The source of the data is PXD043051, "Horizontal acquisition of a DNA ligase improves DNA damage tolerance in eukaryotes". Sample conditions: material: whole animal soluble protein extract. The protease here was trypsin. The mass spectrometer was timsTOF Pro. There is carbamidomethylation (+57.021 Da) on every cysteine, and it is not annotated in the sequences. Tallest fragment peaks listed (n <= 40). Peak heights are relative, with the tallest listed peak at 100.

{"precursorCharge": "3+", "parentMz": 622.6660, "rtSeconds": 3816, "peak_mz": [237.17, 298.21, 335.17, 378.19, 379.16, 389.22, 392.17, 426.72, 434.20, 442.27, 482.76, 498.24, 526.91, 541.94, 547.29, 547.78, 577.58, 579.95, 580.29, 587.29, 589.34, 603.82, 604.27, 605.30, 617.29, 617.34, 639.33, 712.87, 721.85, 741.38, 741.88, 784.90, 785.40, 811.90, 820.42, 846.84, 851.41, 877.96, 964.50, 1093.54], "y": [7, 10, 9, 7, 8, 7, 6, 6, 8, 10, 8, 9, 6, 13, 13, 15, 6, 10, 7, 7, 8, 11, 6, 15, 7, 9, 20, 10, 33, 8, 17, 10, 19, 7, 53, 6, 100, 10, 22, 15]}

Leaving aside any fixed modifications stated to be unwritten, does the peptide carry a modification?
No, nothing to report.

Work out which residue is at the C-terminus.
Arginine, R.

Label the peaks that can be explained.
{"y4": 498.24, "y7 +PQQ": 851.41, "y8 +L": 964.50, "y8++": 482.76, "y9 +E": 1093.54, "y10++ +L": 603.82, "y11++ +A": 639.33, "y12++ +F": 712.87, "y13++ +G": 741.38, "y14++ +S": 784.90, "y15++ +A": 820.42, "b3 +LLA": 298.21, "b5 +SG": 442.27, "b6 +F": 589.34, "y15-NH3++": 811.90, "internal GFAL": 389.22}

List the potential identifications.
LLASGFALELPQQHADR
Confidence in the match: almost certain, 99%

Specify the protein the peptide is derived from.
Hsp82 (B3G402), residues 665 to 681; number of other genes with the same peptide: 11.

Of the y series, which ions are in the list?
y4, y7, y8, y9, y10, y11, y12, y13, y14 and y15.

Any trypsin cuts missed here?
Missed cleavages: none.